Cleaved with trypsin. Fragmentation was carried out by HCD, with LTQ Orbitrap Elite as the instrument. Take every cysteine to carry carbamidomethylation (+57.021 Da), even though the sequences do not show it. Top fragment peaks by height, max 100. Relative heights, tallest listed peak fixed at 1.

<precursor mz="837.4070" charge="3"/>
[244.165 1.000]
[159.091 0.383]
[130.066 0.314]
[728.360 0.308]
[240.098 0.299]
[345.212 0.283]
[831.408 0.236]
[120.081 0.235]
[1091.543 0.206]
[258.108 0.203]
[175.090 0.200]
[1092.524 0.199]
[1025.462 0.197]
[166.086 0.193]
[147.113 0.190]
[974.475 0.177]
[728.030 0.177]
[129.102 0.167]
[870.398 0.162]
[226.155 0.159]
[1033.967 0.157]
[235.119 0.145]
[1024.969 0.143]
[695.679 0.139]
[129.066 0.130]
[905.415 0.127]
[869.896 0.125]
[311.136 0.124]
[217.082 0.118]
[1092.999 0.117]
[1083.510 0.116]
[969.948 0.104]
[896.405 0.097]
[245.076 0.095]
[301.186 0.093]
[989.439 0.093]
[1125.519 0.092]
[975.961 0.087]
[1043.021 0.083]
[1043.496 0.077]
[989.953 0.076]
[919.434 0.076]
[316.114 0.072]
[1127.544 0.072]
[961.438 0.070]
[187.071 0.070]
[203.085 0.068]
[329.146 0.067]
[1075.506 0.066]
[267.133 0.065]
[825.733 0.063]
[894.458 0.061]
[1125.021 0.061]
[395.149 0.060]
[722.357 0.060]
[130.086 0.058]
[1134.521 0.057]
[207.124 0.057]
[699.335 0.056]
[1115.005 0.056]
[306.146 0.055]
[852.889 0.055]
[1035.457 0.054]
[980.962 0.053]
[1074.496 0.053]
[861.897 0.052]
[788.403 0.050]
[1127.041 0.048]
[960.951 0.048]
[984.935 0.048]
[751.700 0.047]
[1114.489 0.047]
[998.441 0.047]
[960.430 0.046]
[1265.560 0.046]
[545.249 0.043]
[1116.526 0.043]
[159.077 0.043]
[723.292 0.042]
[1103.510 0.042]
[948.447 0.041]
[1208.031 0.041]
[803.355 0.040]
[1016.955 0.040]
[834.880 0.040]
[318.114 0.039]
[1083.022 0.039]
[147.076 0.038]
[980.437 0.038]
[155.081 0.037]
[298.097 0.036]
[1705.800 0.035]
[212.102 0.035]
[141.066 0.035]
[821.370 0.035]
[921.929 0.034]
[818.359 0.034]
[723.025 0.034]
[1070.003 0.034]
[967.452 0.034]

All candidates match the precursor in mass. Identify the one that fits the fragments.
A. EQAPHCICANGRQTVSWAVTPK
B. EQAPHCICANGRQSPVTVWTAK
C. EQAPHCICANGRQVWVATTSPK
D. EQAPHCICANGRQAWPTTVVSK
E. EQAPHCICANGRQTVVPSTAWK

Answer: A

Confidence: high, 99%
Peak assignments: 244.165: y2 | 159.091: immonium W | 728.360: y19(3+) iso1 | 240.098: b2-H2O | 345.212: y3 | 831.408: precursor-H2O(3+) | 1091.543: y19(2+) | 258.108: b2 | 1025.462: b18-NH3(2+) | 147.113: y1 | 974.475: y17(2+) | 728.030: y19(3+) | 129.102: y1-H2O | 226.155: y2-H2O | 1033.967: b18(2+) | 235.119: internal PH | 1024.969: b18-H2O(2+) | 905.415: b16(2+) | 311.136: b3-H2O | 1083.510: b19(2+) | 896.405: b16-H2O(2+) | 989.439: b17-H2O(2+) | 1125.519: b20-NH3(2+) | 1043.021: y18(2+) | 989.953: b17-NH3(2+) | 1127.544: y20(2+) iso1 | 329.146: b3 | 894.458: y16(2+) | 1125.021: b20-H2O(2+) | 395.149: internal PHC | 130.086: y1-NH3 | 207.124: internal PH-CO | 852.889: b15-H2O(2+) | 1074.496: b19-H2O(2+) | 861.897: b15(2+) | 1127.041: y20(2+) | 751.700: y20(3+) | 998.441: b17(2+) | 545.249: b5-H2O | 723.292: b6 | 803.355: b14-H2O(2+) | 1083.022: y19-NH3(2+) | 298.097: internal HC | 818.359: b7-H2O